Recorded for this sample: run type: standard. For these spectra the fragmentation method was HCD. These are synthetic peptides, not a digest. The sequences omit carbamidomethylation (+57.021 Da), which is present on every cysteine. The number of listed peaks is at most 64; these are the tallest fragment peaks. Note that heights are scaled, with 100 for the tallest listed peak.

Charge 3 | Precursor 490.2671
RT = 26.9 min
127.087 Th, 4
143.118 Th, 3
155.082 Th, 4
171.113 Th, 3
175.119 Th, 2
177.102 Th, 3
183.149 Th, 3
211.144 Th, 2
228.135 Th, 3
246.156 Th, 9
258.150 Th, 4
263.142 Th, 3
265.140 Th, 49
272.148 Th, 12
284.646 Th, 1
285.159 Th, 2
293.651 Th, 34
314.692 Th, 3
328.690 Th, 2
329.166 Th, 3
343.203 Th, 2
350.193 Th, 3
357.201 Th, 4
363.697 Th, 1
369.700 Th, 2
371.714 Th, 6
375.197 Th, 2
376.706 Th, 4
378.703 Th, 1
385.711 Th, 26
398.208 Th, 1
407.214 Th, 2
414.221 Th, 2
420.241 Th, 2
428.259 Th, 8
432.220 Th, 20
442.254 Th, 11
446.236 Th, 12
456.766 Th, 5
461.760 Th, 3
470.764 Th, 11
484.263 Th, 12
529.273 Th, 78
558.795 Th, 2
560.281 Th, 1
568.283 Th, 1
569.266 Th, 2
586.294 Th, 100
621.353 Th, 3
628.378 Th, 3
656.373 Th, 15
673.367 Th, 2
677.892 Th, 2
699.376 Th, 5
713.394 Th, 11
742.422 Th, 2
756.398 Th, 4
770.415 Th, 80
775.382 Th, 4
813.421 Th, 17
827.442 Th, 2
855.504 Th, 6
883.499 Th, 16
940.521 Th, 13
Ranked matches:
- SRTTPLGGLGPGEAR - 99%
PTMs: none
Monoisotopic mass: 1467.7794 Da
Precursor error: +0.1 ppm
Share of listed intensity explained: 91%
Backbone bonds with an ion: 11 of 14
Precursor neutral mass: 1467.779 Da
Residues whose order the peaks leave open: S1-T4
Peak annotations:
586.29	y6
770.42	b8
529.27	y5
265.14	y5^2
293.65	y6^2
385.71	b8^2
432.22	y4
813.42	y9
883.50	b9
656.37	b6
940.52	b10
484.26	prec-H2O^3
272.15	b5^2
446.24	b4
442.25	b9^2
470.76	b10^2
713.39	b7
246.16	y2
855.50	a9
699.38	y7
127.09	int. GP-CO
756.40	y8
357.20	b7^2
155.08	int. GP
376.71	b8-H2O^2
350.19	y7^2
263.14	b5-H2O^2
461.76	b10-H2O^2
628.38	a6
143.12	int. LG-CO
228.14	int. LGG
183.15	int. PL-CO
171.11	int. LG
375.20	y3
328.69	b6^2
175.12	y1
569.27	y6-NH3
211.14	int. PL
742.42	a8
369.70	y8-H2O^2
407.21	y9^2
568.28	y6-H2O
378.70	y8^2
398.21	y9-H2O^2
284.65	y6-H2O^2